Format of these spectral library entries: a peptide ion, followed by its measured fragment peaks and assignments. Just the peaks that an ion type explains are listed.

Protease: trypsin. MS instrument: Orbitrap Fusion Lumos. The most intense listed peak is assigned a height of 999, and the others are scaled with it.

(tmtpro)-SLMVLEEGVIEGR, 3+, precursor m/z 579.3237
- 175.118 [92] <y1>
- 232.140 [116] <y2>
- 305.216 [81] <whole tag>
- 361.183 [132] <y3>
- 474.266 [210] <y4>
- 505.330 [355] <b2>
- 573.334 [112] <y5>
- 630.354 [477] <y6>
- 636.369 [999] <b3>
- 735.439 [671] <b4>
- 759.401 [420] <y7>
- 848.524 [154] <b5>
- 888.443 [269] <y8>
- 1001.524 [129] <y9>
Est. probability: 99%

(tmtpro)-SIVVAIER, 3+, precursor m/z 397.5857
- 175.119 [224] <y1>
- 243.133 [40] <IE internal>
- 287.135 [131] <y2-NH3>
- 304.161 [146] <y2>
- 305.215 [58] <whole tag>
- 364.251 [74] <a1>
- 392.246 [861] <b1>
- 400.220 [66] <y3-NH3>
- 417.245 [301] <y3>
- 477.335 [262] <a2>
- 487.322 [160] <b2-H2O>
- 488.282 [838] <y4>
- 505.330 [999] <b2>
- 576.404 [91] <a3>
- 587.350 [558] <y5>
- 604.399 [520] <b3>
- 686.420 [41] <y6>
- 703.465 [35] <b4>
Est. probability: 99%

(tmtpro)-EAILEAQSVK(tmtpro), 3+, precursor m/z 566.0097
- 200.102 [69] <AQ internal>
- 243.133 [83] <LE internal>
- 305.214 [90] <whole tag>
- 374.239 [52] <y4-H2O++>
- 434.255 [103] <b1>
- 451.320 [990] <y1>
- 505.294 [352] <b2>
- 550.388 [276] <y2>
- 590.385 [71] <a3>
- 618.378 [999] <b3>
- 637.421 [410] <y3>
- 703.466 [31] <a4>
- 731.461 [514] <b4>
- 747.471 [23] <y4-H2O>
- 748.452 [69] <y4-NH3>
- 765.481 [75] <y4>
- 832.514 [27] <a5>
- 836.515 [30] <y5>
- 860.503 [335] <b5>
- 913.531 [17] <b6-H2O>
- 931.538 [76] <b6>
- 1128.621 [22] <b8-H2O>
Est. probability: 99%

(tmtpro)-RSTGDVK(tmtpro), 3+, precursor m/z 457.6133
- 231.161 [31] <b1++>
- 274.102 [28] <TGD internal>
- 275.698 [26] <y2++>
- 353.712 [35] <b4++>
- 411.225 [999] <b5++>
- 451.320 [457] <y1>
- 531.321 [71] <b2-NH3>
- 550.389 [341] <y2>
- 722.437 [75] <y4>
- 804.417 [236] <b5-NH3>
- 821.444 [375] <b5>
- 823.484 [35] <y5>
- 910.515 [70] <y6>
- 920.512 [82] <b6>
Est. probability: 99%